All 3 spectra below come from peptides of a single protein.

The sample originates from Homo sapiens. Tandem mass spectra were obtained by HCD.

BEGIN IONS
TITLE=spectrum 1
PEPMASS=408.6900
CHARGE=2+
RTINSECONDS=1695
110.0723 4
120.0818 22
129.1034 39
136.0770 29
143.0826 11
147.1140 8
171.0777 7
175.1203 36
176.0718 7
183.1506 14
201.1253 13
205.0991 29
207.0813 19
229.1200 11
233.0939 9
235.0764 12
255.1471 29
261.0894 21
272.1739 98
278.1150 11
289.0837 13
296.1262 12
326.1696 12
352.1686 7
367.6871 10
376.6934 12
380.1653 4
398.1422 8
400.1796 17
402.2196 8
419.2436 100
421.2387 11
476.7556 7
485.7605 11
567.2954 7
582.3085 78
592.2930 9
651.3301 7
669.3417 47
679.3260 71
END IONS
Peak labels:
175.1203	y1
272.1739	y2
419.2436	y3
582.3085	y4
669.3417	y5
235.0764	b2
398.1422	b3
255.1471	y2-NH3
402.2196	y3-NH3
651.3301	y5-H2O
326.1696	y5-H2O(2+)
171.0777	b2-CH4SO
207.0813	a2
376.6934	precursor-CH4SO(2+)
400.1796	precursor-NH3(2+)
120.0818	F immonium
136.0770	Y immonium
Peptide: M[Oxidation]SYFPR
How sure: very likely

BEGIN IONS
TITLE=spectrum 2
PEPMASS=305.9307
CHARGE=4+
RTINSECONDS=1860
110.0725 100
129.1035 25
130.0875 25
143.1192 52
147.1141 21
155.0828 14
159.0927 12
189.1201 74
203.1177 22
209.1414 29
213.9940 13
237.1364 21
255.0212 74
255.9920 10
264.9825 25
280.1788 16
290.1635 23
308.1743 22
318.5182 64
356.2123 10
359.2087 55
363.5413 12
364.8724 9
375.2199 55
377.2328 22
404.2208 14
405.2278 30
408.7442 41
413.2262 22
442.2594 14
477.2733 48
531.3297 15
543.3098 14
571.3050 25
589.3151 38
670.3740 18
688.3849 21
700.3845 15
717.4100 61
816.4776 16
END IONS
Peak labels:
147.1141	y1
531.3297	y4
717.4100	y5
359.2087	y5(2+)
816.4776	y6
408.7442	y6(2+)
477.2733	y7(2+)
318.5182	y7(3+)
356.2123	y8(3+)
155.0828	b2
405.2278	b4
203.1177	b4(2+)
129.1035	y1-H2O
130.0875	y1-NH3
700.3845	y5-NH3
377.2328	a4
209.1414	internal HV-CO
237.1364	internal HV
308.1743	internal GLH
442.2594	internal VWR
571.3050	internal WRVE
110.0725	H immonium
159.0927	W immonium
Peptide: PGLHVWRVEK
How sure: near certain

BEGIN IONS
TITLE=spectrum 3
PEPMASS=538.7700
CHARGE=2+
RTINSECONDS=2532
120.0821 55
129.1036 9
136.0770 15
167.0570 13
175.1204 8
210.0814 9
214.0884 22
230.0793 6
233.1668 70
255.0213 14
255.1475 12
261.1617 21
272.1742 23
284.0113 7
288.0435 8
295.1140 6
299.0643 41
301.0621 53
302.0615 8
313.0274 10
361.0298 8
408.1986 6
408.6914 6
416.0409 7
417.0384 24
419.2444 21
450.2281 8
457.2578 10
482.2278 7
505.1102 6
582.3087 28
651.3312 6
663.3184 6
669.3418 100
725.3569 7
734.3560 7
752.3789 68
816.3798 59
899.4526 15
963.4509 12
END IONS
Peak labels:
175.1204	y1
272.1742	y2
419.2444	y3
582.3087	y4
669.3418	y5
816.3798	y6
408.6914	y6(2+)
963.4509	y7
482.2278	y7(2+)
261.1617	b2
408.1986	b3
255.1475	y2-NH3
651.3312	y5-H2O
752.3789	y6-CH4SO
899.4526	y7-CH4SO
450.2281	y7-CH4SO(2+)
233.1668	a2
295.1140	internal FM[Oxidation]
120.0821	F immonium
136.0770	Y immonium
Peptide: LFM[Oxidation]SYFPR
How sure: near certain

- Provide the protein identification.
  Macrophage-capping protein (CAPG, P40121).

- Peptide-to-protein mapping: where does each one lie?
  PGLHVWRVEK (19-28), LFMSYFPR (105-112), MSYFPR (107-112).

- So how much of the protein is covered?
  Coverage by residue: 18 of 348 (5%).